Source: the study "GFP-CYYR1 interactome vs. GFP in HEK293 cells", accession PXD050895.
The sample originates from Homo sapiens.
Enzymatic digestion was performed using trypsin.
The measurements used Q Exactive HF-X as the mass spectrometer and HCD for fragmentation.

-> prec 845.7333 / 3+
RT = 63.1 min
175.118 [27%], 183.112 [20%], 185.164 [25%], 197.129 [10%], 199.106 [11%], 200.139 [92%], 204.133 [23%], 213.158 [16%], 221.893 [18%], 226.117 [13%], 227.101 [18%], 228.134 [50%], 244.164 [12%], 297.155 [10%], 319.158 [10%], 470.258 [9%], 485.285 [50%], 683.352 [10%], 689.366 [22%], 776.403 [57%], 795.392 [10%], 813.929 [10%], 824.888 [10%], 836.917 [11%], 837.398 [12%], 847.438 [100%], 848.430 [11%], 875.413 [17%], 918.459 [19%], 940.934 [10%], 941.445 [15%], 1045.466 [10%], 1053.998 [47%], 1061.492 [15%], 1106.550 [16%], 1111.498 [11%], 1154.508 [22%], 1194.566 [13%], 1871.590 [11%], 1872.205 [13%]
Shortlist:
1) NLSNPEMTSGSDKINYTYMLTR: probable
Precursor mass error: -0.0 ppm
Explained intensity: 36%
Cleavages seen: 8 of 21
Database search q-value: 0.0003
Organism: Homo sapiens
Observed mass: 2534.178 Da
Stretches of unproven order: N1-L2, S3-N4, P5-E6, S9-I14, N15-T17, Y18-T21
Labelled peaks: {"175.118": "y1", "683.352": "y5", "1061.492": "y8", "824.888": "y14(2+)", "875.413": "y15(2+)", "940.934": "y16(2+)", "1053.998": "y18(2+)", "1154.508": "y20(2+)", "228.134": "b2", "1045.466": "y18-17(2+)", "297.155": "b3-18", "200.139": "a2"}